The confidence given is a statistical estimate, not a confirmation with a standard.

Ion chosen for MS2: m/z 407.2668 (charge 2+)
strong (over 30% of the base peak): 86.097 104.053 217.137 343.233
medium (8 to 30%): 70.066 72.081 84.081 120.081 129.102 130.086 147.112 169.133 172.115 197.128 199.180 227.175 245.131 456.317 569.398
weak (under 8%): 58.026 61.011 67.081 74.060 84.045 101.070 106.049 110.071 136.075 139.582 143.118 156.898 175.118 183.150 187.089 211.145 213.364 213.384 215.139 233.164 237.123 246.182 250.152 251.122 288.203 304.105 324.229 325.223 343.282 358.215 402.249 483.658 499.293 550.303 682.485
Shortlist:
#1 MLIIPVK	99%
Modified residues: none; Elemental formula: C39H72N8O8S; Calculated mass: 812.5194 Da; Mass error: -0.4 ppm; Matched intensity: 80%; Bonds covered: 6 of 6; Order taken from the database: none
Explained peaks: [(343.233, "y3"), (217.137, "a2"), (104.053, "immonium M"), (86.097, "immonium L/I"), (147.112, "y1"), (245.131, "b2"), (569.398, "y5"), (70.066, "immonium P"), (456.317, "y4"), (197.128, "internal-PV"), (129.102, "y1-H2O"), (199.180, "internal-LI-CO"), (169.133, "internal-PV-CO"), (227.175, "internal-LI"), (130.086, "y1-NH3"), (72.081, "immonium V"), (84.081, "immonium K-NH3"), (246.182, "y2"), (682.485, "y6"), (325.223, "y3-H2O"), (358.215, "b3"), (211.145, "internal-IP"), (324.229, "internal-IIP"), (183.150, "internal-IP-CO")]

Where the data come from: The sample was sourced from Maribacter sp. MAR_2009_72. Sample details: strain: MAR_2009_72 (DSM 29384); material: cells; medium: HaHa_100V with 0.3 g/L casamino acids; treatment: galactose; dose: 2 g/L; time: harvest at OD600 0.25. The peptides come from proteins digested with trypsin. Instrument: Q Exactive HF; fragmentation: HCD.